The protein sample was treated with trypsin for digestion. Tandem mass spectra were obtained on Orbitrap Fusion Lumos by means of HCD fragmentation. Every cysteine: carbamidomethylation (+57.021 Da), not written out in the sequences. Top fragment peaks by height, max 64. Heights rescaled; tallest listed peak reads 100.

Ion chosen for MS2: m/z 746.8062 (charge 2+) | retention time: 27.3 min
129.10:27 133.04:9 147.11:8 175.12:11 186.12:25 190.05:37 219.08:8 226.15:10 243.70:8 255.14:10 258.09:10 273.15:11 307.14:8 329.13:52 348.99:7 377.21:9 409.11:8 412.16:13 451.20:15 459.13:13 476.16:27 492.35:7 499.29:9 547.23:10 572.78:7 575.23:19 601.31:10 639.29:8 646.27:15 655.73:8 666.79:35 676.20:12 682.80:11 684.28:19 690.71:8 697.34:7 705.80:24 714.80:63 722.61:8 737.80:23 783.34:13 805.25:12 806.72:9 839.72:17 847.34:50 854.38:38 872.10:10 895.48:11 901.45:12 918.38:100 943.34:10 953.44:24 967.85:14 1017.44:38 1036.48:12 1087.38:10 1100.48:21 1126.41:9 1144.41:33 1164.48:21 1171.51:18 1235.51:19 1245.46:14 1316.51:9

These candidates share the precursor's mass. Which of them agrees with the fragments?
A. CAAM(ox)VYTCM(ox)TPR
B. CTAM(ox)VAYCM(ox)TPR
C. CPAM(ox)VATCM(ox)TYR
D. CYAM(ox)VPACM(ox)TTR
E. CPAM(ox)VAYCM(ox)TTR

Option E: CPAM(ox)VAYCM(ox)TTR.

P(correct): 99%
Assignments:
| m/z | ion |
|---|---|
| 918.38 | y7 |
| 714.80 | precursor-64^2 |
| 329.13 | b3 |
| 847.34 | y6 |
| 1017.44 | y8 |
| 854.38 | y7-64 |
| 666.79 | y11^2 |
| 476.16 | b4 |
| 953.44 | y8-64 |
| 737.80 | precursor-18^2 |
| 1100.48 | y9-64 |
| 1164.48 | y9 |
| 575.23 | b5 |
| 684.28 | y5 |
| 1235.51 | y10 |
| 646.27 | b6 |
| 412.16 | b4-64 |
| 175.12 | y1 |
| 547.23 | a5 |
| 258.09 | b2 |
| 377.21 | y3 |
| 133.04 | a1 |